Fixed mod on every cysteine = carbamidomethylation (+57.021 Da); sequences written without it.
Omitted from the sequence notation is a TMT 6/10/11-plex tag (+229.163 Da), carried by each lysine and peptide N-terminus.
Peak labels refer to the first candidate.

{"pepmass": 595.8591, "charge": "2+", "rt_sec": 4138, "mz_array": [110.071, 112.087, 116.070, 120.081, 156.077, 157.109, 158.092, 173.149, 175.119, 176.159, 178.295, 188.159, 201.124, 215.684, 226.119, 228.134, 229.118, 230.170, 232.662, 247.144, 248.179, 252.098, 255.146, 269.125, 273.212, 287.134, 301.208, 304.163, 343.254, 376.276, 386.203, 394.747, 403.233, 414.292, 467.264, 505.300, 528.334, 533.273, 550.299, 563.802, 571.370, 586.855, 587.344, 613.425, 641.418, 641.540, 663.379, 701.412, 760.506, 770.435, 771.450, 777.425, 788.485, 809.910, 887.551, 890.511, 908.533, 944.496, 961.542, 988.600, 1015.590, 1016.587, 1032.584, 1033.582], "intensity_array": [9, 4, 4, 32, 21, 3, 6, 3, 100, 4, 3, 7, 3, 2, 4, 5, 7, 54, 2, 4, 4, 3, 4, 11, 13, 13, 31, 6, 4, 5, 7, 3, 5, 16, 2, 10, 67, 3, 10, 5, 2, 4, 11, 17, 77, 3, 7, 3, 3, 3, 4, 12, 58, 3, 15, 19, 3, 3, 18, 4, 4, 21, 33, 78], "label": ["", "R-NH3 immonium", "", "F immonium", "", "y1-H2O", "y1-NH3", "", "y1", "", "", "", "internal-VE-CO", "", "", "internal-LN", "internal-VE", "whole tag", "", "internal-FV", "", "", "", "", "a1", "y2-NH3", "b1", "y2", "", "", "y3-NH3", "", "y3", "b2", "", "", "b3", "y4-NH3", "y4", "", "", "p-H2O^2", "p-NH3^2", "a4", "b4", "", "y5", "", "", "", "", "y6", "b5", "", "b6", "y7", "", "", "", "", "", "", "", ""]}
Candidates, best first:
* ALNIFVER (99%)
Monoisotopic mass: 1189.7022 Da; Precursor mass error: +1.2 ppm; Intensity explained: 67%; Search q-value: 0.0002

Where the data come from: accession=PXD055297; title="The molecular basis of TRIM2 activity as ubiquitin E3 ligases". The study's record names Homo sapiens and Mus musculus. Recorded for this sample: method: TMT isobaric labelling, high pH reversed-phase fractionation, nanoLC-MS/MS DDA; fraction: fraction 3. Peptides were generated by digestion with trypsin. Peptides were fragmented with HCD.